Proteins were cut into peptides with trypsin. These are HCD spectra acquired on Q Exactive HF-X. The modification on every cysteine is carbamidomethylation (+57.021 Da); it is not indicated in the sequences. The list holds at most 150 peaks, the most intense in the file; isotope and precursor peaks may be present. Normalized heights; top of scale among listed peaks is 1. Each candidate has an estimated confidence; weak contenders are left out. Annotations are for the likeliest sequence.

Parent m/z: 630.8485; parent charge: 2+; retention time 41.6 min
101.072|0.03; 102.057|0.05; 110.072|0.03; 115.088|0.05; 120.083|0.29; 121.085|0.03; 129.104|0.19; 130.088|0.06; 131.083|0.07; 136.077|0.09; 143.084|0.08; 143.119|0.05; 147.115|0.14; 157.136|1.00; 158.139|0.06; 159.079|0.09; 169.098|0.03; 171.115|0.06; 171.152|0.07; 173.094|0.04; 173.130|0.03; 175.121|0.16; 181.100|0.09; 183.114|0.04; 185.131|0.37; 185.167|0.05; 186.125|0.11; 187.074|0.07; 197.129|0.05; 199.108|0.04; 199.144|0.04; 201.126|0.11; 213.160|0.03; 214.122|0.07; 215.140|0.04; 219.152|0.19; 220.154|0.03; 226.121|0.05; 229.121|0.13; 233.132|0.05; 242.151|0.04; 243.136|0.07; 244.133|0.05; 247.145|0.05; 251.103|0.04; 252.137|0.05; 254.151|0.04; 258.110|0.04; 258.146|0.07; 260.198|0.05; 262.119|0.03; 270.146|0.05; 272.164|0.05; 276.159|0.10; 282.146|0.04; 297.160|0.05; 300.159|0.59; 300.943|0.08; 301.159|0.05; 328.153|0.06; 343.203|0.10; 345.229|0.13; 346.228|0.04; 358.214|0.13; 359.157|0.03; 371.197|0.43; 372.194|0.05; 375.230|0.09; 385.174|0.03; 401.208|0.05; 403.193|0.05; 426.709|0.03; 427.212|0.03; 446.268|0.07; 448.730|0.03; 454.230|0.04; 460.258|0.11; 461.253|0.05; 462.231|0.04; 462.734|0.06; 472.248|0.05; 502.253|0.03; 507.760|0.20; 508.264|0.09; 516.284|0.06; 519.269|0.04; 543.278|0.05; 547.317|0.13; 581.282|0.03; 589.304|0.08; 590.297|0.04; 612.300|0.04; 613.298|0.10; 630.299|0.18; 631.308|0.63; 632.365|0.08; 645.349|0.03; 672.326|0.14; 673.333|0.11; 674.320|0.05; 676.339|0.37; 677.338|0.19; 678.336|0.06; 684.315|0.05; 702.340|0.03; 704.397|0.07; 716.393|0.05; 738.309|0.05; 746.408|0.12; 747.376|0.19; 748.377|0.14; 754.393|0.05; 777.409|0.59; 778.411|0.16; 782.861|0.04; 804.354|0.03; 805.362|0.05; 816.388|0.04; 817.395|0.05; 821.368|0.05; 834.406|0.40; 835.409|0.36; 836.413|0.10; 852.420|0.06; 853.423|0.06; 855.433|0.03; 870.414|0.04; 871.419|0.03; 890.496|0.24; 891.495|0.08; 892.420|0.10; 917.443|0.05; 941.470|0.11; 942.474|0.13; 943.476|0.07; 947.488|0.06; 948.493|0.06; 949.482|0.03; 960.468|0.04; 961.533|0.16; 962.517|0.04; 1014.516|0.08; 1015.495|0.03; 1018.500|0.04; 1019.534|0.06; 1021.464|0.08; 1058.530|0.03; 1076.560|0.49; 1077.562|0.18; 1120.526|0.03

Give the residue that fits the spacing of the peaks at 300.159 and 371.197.
The step is 71.038; alanine (A) has residue mass 71.037 and matches it.

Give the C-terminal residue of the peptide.
Lysine (K)

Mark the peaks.
m/z 147.12: y1 +K
m/z 276.16: y2 +E
m/z 375.23: y3 +V
m/z 446.27: y4 +A
m/z 547.32: y5 +T
m/z 777.41: y7 +TE
m/z 890.50: y8 +I
m/z 961.53: y9 +A
m/z 1076.56: y10 +D
m/z 185.13: b2 +AI
m/z 300.16: b3 +D
m/z 371.20: b4 +A
m/z 129.10: y1-H2O
m/z 130.09: y1-NH3
m/z 258.15: y2-H2O
m/z 282.15: b3-H2O
m/z 157.14: a2
m/z 272.16: a3
m/z 343.20: a4
m/z 143.12: internal AV-CO
m/z 159.08: internal DA-CO
m/z 171.12: internal AV
m/z 173.09: internal TA
m/z 187.07: internal DA
m/z 197.13: internal IT-H2O
m/z 201.13: internal ID-CO
m/z 215.14: internal IT
m/z 229.12: internal ID
m/z 401.21: internal DAIT
m/z 102.06: imm. E
m/z 158.14: a2+i
m/z 301.16: b3+i
m/z 778.41: y7+i
m/z 891.50: y8+i
m/z 1077.56: y10+i

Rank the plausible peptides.
1) AIDAITETAVEK (0.99)
Likely also present: DKDLAEPTAISASEDAVR, 3+, precursor 629.99. Ions: y1 175.12, b2 244.13, y3 345.23, y4 460.26, b4 472.25, y5 589.30, b6 672.33, y6 676.34, y7 747.38, y8 834.41, b9 941.47, y9 947.49